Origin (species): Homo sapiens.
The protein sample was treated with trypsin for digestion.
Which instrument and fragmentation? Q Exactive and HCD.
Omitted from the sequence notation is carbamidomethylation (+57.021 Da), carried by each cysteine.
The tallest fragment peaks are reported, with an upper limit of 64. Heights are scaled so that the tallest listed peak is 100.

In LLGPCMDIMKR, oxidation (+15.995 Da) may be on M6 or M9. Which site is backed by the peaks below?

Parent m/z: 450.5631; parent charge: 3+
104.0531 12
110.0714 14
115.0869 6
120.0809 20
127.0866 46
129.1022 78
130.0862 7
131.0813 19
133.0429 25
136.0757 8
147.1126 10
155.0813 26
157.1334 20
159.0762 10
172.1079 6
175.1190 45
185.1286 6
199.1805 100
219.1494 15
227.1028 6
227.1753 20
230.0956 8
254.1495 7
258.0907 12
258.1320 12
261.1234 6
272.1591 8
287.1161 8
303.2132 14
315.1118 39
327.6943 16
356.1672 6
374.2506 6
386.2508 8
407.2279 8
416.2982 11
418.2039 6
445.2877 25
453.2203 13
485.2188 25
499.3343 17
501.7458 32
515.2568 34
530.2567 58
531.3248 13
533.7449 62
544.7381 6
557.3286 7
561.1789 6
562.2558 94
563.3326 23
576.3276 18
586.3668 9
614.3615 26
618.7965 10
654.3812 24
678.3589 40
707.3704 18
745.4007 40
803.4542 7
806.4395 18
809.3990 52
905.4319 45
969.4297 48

Looking at y4+ at 563.3326 and y5+ at 678.3589, the match is with M9, not with M6. Modification site M9, peptide LLGPCMDIM(ox)KR.

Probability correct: 99%
Peak assignments: 104.0531 (immonium M), 133.0429 (immonium C(cam)), 175.1190 (y1+), 199.1805 (a2+), 227.1753 (b2+), 303.2132 (y2+), 315.1118 (int. GPC), 356.1672 (y8+++), 386.2508 (y3-CH4SO+), 453.2203 (y7-CH4SO++), 485.2188 (y7++), 499.3343 (y4-CH4SO+), 501.7458 (y8-CH4SO++), 530.2567 (y9-CH4SO++), 533.7449 (y8++), 562.2558 (y9++), 563.3326 (y4+), 614.3615 (y5-CH4SO+), 618.7965 (y10++), 678.3589 (y5+), 745.4007 (y6-CH4SO+), 809.3990 (y6+), 905.4319 (y7-CH4SO+), 969.4297 (y7+)